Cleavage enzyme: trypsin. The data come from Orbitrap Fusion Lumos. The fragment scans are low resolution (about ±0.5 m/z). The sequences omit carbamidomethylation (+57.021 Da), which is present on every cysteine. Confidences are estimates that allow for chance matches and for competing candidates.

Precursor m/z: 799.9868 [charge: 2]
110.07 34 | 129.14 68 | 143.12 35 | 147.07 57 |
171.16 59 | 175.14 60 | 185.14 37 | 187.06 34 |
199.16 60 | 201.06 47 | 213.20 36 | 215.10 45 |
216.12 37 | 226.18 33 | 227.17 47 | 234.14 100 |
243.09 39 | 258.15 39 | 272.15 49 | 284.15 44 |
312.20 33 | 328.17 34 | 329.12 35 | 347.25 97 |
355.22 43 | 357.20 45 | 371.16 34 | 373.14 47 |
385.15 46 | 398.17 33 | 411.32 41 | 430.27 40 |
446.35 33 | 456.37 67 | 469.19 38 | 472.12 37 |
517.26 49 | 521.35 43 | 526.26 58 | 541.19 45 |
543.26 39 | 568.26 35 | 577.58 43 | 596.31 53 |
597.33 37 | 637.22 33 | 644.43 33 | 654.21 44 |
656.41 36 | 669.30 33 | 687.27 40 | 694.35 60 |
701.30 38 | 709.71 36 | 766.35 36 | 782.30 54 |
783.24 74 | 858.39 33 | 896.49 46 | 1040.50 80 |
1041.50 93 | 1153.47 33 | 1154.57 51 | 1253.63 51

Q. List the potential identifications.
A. {"RIVQVPFAELVLSK": "99%"}

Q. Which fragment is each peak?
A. 129.14 (a1 or y1-H2O); 147.07 (y1); 234.14 (y2); 347.25 (y3); 446.35 (y4); 596.31 (b5); 1040.50 (b9)

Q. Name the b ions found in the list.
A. b5 and b9.